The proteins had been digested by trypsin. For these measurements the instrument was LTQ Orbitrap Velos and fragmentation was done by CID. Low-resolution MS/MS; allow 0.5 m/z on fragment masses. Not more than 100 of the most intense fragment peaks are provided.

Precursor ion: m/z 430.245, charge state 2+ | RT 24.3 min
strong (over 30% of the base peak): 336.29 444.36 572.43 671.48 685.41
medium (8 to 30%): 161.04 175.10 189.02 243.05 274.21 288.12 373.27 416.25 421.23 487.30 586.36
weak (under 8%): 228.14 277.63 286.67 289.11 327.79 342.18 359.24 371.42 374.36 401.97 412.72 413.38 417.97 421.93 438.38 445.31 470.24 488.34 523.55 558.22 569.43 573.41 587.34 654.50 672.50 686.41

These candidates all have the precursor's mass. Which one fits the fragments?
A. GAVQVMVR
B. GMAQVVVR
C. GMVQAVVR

C

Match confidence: high
Peak assignments:
161.04: a2
175.10: y1
189.02: b2
274.21: y2
286.67: y5^2
288.12: b3
336.29: y6^2
373.27: y3
374.36: y3 M+1
416.25: b4
421.23: parent-H2O^2
444.36: y4
445.31: y4 M+1
470.24: b5-NH3
487.30: b5
488.34: b5 M+1
569.43: b6-NH3
572.43: y5
573.41: y5 M+1
586.36: b6
587.34: b6 M+1
654.50: y6-NH3
671.48: y6
672.50: y6 M+1
685.41: b7
686.41: b7 M+1